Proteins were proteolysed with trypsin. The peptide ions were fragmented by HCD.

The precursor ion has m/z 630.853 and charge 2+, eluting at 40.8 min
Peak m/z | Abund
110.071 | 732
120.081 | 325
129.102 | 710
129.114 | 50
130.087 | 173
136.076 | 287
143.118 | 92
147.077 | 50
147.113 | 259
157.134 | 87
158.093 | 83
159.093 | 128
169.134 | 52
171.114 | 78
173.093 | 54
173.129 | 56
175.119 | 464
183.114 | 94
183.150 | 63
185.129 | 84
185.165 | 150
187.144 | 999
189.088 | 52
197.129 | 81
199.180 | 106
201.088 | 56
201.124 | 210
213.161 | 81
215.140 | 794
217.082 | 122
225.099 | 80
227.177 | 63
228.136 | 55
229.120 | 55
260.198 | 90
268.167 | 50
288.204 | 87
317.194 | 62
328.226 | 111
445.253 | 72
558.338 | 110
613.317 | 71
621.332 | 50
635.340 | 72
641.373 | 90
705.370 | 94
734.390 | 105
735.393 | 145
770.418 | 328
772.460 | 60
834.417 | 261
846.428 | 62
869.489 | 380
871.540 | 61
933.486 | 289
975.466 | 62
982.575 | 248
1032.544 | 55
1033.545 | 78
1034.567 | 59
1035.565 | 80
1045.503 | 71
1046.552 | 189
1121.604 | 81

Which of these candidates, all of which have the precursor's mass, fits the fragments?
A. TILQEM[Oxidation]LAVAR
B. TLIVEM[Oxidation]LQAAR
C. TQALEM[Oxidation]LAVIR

Answer: B

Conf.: very strong, 99%
Interpreted peaks: 187.144 -> a2; 215.140 -> b2; 175.119 -> y1; 869.489 -> y8-CH4SO; 770.418 -> y7-CH4SO; 933.486 -> y8; 834.417 -> y7; 982.575 -> y9-CH4SO; 328.226 -> b3; 558.338 -> y5; 705.370 -> y6; 641.373 -> y6-CH4SO; 158.093 -> y1-NH3; 197.129 -> b2-H2O; 445.253 -> y4; 317.194 -> y3; 129.114 -> R immonium